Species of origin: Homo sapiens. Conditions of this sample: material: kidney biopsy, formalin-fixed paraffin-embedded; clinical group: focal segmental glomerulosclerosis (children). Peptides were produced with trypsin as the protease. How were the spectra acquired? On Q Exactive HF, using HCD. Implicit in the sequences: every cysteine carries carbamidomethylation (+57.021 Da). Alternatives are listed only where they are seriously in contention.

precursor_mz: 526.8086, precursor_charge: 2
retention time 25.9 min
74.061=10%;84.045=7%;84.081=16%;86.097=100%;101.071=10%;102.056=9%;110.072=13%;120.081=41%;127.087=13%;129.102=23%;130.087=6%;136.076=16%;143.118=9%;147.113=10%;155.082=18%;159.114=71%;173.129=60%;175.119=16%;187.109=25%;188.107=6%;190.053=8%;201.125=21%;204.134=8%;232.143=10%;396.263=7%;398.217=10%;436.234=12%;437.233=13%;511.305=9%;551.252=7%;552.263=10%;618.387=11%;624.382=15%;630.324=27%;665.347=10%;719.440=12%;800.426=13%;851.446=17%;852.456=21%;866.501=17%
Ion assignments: y1 +K = 147.113, y6 = 618.387, y7 +T = 719.440, y8 +F = 866.501, b2 +SV = 187.109, y1-H2O = 129.102, y1-NH3 = 130.087, y2-NH3 = 201.125, a2 = 159.114, immonium T = 74.061, immonium K-NH3 = 84.081, immonium L/I = 86.097, immonium F = 120.081
Candidate peptides: {"SVFTSTIVAK": "90%"}
Mods: none | Molecular formula: C48H81N11O15 | Monoisotopic mass: 1051.5914 Da | Error: +10.7 ppm | Share of listed intensity explained: 49% | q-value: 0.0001 | From protein: Solute carrier family 22 member 11 (SLC22A11, Q9NSA0) | Protein positions: 122-131 | Protein's organism: Homo sapiens | Neutral mass: 1051.603 Da